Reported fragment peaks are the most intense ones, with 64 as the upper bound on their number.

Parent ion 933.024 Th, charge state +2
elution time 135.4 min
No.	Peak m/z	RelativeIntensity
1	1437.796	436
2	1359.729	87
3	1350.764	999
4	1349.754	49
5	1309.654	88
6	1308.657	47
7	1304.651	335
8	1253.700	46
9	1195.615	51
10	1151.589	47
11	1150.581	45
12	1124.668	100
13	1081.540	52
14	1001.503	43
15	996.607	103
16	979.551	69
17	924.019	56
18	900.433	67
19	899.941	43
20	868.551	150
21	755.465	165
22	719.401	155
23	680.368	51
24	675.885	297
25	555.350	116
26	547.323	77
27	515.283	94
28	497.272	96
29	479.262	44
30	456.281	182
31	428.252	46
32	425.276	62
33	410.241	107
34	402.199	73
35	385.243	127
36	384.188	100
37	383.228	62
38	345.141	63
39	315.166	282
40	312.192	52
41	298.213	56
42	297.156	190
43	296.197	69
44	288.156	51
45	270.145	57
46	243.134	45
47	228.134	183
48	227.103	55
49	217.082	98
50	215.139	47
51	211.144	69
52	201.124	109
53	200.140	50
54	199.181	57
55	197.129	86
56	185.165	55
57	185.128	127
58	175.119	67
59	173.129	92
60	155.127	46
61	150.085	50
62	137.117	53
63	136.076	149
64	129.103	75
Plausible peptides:
- LNSLSPEQQLSLVASLR(+10.01): 99%
PTMs: a heavy SILAC label on R17
Calculated mass: 1864.0293 Da
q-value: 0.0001
Source protein: LD45266p (Dmel\CG1575, Q9W3K4)
Taxon: Drosophila melanogaster
Observed mass: 1864.033 Da
Order not shown by the fragments: L1-N2, S11-L12
Peak identities:
m/z 173.13: int SL-28
m/z 185.13: y1
m/z 200.14: a2
m/z 201.12: int SL
m/z 227.10: int PE
m/z 228.13: b2
m/z 270.15: int SLS-18
m/z 288.16: int SLS
m/z 297.16: b3-18
m/z 298.21: y2
m/z 315.17: b3
m/z 385.24: y3
m/z 402.20: int NSLS
m/z 410.24: b4-18
m/z 428.25: b4
m/z 456.28: y4
m/z 497.27: b5-18
m/z 515.28: b5
m/z 555.35: y5
m/z 675.89: y12^2
m/z 719.40: y13^2
m/z 755.47: y7
m/z 868.55: y8
m/z 924.02: prec-18^2
m/z 996.61: y9
m/z 1124.67: y10
m/z 1253.70: y11
m/z 1350.76: y12
m/z 1437.80: y13

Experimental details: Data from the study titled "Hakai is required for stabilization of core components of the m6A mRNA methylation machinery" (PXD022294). Sample species: Drosophila melanogaster. Conditions of this sample: strain: S2R+; material: cells; silac mix: Hakai knockdown (heavy) vs lacZ control knockdown (light), forward. The protease used was trypsin. Peptides were fragmented with HCD and the spectra were recorded on Q Exactive Plus.